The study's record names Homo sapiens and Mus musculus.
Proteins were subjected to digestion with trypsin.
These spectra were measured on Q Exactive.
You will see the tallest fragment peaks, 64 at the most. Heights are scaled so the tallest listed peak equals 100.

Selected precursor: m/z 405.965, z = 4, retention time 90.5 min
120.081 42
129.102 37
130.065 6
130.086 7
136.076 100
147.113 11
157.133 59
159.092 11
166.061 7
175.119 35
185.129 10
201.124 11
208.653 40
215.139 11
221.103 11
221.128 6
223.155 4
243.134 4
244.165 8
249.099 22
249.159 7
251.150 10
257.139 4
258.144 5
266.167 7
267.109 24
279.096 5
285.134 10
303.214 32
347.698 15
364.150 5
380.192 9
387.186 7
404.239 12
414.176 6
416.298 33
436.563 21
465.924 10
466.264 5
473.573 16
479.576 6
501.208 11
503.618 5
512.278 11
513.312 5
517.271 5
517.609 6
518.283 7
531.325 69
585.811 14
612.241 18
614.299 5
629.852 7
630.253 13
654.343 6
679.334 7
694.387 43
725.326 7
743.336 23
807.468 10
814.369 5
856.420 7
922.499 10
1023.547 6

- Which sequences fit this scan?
  ALEHFTDLYDIKR [0.99]

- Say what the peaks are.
  120.081 imm F; 136.076 imm Y; 157.133 a2; 175.119 y1; 185.129 b2; 208.653 y3(2+); 215.139 int(LE-CO); 243.134 int(LE); 249.099 int(EH-H2O); 257.139 int(HF-CO); 266.167 y4(2+); 267.109 int(EH); 279.096 int(YD); 285.134 int(HF); 303.214 y2; 347.698 y5(2+); 364.150 int(FTD); 380.192 int(LEH); 404.239 y6(2+); 414.176 int(EHF); 416.298 y3; 436.563 y10(3+); 479.576 y11(3+); 501.208 int(HFTD); 512.278 y8(2+); 513.312 y4-H2O; 517.271 y12(3+); 517.609 y12(3+)+i; 531.325 y4; 585.811 y9(2+); 654.343 y10(2+); 694.387 y5; 807.468 y6; 814.369 b7; 922.499 y7; 1023.547 y8

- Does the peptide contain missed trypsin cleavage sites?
  1 found, after K12.

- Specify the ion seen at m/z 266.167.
  The peak at m/z 266.167 is y4(2+): the last 4 residues (DIKR), charge 2+.

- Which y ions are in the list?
  y1, y2, y3, y4, y5, y6, y7, y8, y9, y10, y11 and y12.

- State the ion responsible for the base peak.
  Identity of m/z 136.076: imm Y - the immonium ion of tyrosine.